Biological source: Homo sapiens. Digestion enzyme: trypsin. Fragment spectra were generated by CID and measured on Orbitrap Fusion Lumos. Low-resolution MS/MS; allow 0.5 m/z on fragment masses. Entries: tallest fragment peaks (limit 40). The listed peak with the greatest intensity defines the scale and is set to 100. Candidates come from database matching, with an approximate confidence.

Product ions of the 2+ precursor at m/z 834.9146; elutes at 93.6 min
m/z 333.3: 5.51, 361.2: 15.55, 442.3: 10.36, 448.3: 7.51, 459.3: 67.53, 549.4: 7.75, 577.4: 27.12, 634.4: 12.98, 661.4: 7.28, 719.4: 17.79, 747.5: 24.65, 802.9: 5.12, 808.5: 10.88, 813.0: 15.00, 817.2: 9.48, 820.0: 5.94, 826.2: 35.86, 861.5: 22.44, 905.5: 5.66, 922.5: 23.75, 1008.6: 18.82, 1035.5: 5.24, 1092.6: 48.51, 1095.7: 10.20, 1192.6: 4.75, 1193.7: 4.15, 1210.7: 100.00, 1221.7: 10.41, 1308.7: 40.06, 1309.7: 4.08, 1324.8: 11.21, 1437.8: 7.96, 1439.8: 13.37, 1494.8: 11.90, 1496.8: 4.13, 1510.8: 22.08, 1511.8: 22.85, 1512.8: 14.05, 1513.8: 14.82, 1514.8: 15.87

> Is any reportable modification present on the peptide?
Yes, the peptide is modified: a TMT 6/10/11-plex tag on the N-terminus.

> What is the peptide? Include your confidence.
(+229.16)-MSEGINFSDNLGR
Assignment confidence: confident

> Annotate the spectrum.
| m/z | ion |
|---|---|
| 333.3 | a1 |
| 361.2 | b1 |
| 442.3 | y4-17 |
| 448.3 | b2 |
| 459.3 | y4 |
| 549.4 | a3 |
| 577.4 | b3 |
| 634.4 | b4 |
| 661.4 | y6 |
| 719.4 | a5 |
| 747.5 | b5 |
| 808.5 | y7 |
| 826.2 | precursor-18^2+ |
| 861.5 | b6 |
| 905.5 | y8-17 |
| 922.5 | y8 |
| 1008.6 | b7 |
| 1035.5 | y9 |
| 1092.6 | y10 |
| 1095.7 | b8 |
| 1192.6 | b9-18 |
| 1210.7 | b9 |
| 1221.7 | y11 |
| 1308.7 | y12 |
| 1309.7 | y12 13C |
| 1324.8 | b10 |
| 1437.8 | b11 |
| 1494.8 | b12 |

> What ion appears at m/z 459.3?
m/z 459.3 is identified as y4, representing the last 4 residues (NLGR), charge 1+.

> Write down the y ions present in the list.
y4, y6, y7, y8, y9, y10, y11 and y12.